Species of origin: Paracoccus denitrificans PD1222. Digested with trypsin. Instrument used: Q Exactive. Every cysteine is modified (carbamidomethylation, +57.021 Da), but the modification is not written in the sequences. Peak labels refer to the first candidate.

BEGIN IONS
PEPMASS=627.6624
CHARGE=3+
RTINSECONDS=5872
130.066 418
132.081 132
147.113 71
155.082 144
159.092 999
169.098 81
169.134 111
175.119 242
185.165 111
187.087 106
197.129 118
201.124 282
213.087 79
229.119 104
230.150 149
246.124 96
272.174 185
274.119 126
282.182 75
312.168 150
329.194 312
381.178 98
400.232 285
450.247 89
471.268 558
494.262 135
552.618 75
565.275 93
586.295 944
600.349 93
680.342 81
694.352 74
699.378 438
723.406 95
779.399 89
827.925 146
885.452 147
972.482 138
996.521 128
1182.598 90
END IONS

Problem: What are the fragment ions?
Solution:
  159.09 imm W
  586.30 y6
  471.27 y5
  699.38 y7
  329.19 y3
  400.23 y4
  201.12 int LD-CO
  175.12 y1
  312.17 y3-NH3
  230.15 b2
  885.45 y8
  155.08 int PG
  972.48 y9
  494.26 int PDPAL
  996.52 b9
  274.12 int WS
  229.12 int LD
  381.18 int PDPA
  246.12 int WS-CO
  723.41 b7
  1182.60 b10
  169.10 int PA
  680.34 int PDPALW
  213.09 int PD
  282.18 int PAL

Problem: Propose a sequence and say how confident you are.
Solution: TKPDPALWSWLDAAPGR (prob. 99%)

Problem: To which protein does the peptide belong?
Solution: Histidine phosphotransferase ChpT C-terminal domain-containing protein (Pden_4504, A1BAM4), residues 163 to 179.

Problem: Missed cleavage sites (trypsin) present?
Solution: Zero.

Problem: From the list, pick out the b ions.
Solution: b2, b7, b9 and b10.

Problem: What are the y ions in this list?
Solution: y1, y3, y4, y5, y6, y7, y8 and y9.